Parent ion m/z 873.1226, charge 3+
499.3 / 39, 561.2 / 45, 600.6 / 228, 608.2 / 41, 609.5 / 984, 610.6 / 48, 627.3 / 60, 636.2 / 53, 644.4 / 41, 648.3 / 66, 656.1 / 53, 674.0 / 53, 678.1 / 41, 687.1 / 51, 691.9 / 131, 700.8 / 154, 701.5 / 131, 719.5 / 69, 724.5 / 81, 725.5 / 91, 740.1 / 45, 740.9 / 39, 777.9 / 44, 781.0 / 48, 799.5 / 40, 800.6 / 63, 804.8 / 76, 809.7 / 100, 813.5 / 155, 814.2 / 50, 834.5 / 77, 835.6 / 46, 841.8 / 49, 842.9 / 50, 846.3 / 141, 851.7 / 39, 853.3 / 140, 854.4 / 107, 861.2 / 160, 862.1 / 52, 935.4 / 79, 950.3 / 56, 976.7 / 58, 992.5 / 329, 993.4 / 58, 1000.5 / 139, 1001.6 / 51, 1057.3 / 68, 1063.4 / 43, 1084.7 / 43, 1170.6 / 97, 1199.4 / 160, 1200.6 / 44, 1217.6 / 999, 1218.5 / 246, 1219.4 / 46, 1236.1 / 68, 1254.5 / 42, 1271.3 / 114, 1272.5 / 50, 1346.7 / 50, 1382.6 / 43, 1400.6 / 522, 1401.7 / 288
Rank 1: LAKGELLGAFGLTEPGAGTDASGQQTK
How sure: confident
PTMs: none | Molecular formula: C113H185N31O40 | Explained intensity: 72% | Bond coverage: 16 of 26 | Organism: Eubacterium maltosivorans | Measured neutral mass: 2616.346 Da | Order not shown by the fragments: L1-E5, G8-A9, P15-G16, G23-T26
Fragment matches: y13 at 1217.6; y13++ at 609.5; b14 at 1400.6; y10 at 992.5; b14 M+1 at 1401.7; y13 M+1 at 1218.5; y13-H2O++ or y13-NH3++ at 600.6; b17++ at 813.5; b14++ at 700.8; b9 at 853.3; b10 at 1000.5; b14-H2O++ at 691.9; y17++ at 809.7; b12 at 1170.6; b7 at 725.5; y15++ at 724.5; y9 at 935.4; y8 at 834.5; y7 at 719.5; b26++ at 1236.1; y6 at 648.3; y10 M+1 at 993.4; y14++ at 674.0; b10 M+1 at 1001.6; y14 at 1346.7; y16++ at 781.0; y8 M+1 at 835.6; y5 at 561.2; b16++ at 777.9; y11 at 1063.4; b5 at 499.3

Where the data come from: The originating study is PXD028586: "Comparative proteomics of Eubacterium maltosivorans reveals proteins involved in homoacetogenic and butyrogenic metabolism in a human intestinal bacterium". Sample source (organism): Eubacterium maltosivorans. The enzyme used for digestion was trypsin. Instrument: LTQ Orbitrap (fragmentation by CID). MS2 resolution: low (0.5 m/z tolerance).